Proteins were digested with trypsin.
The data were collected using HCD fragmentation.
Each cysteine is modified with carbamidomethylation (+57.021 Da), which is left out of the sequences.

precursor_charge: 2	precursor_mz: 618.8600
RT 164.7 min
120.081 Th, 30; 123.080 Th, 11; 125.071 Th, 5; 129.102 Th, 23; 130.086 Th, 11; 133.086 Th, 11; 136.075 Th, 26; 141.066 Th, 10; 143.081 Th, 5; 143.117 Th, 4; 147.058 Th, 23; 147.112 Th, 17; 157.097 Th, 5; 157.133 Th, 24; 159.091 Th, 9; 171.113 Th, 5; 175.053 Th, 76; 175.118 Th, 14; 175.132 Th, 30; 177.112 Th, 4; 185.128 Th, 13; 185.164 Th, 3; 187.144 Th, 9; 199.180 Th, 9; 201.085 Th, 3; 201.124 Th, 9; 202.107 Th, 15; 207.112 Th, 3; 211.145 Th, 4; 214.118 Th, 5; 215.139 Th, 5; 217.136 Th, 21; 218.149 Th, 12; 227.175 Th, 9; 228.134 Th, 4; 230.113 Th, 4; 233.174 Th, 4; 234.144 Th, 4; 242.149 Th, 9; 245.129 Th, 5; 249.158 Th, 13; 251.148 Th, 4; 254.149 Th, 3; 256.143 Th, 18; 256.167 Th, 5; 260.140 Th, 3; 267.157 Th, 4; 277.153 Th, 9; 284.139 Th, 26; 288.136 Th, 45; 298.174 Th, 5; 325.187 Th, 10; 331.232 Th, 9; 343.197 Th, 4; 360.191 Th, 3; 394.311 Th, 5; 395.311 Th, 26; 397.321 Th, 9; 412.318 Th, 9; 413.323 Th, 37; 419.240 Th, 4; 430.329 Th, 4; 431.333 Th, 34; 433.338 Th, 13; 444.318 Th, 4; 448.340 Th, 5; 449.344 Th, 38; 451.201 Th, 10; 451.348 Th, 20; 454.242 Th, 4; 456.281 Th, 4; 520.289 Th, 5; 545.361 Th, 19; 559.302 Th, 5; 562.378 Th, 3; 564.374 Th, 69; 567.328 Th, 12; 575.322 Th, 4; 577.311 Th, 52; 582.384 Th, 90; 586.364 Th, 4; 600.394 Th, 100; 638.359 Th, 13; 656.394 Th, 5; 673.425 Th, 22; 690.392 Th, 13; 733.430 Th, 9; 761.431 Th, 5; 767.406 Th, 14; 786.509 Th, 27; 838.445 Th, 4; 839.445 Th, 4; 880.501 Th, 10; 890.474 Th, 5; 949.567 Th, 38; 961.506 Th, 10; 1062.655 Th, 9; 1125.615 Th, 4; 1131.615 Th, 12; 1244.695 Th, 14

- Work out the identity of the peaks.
  129.102: y1-H2O
130.086: y1-NH3
136.075: Y immonium
147.058: a1
147.112: y1
175.053: b1
201.124: y2-NH3
218.149: y2
260.140: a2
288.136: b2
325.187: internal-LQT-H2O
331.232: y3
343.197: internal-LQT
444.318: y4
451.201: b3
456.281: internal-LQTL
545.361: y5
656.394: y6-NH3
673.425: y6
786.509: y7
949.567: y8
1062.655: y9

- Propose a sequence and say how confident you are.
  [Carbamyl]-MIYLQTLLAK
Certainty: 0.90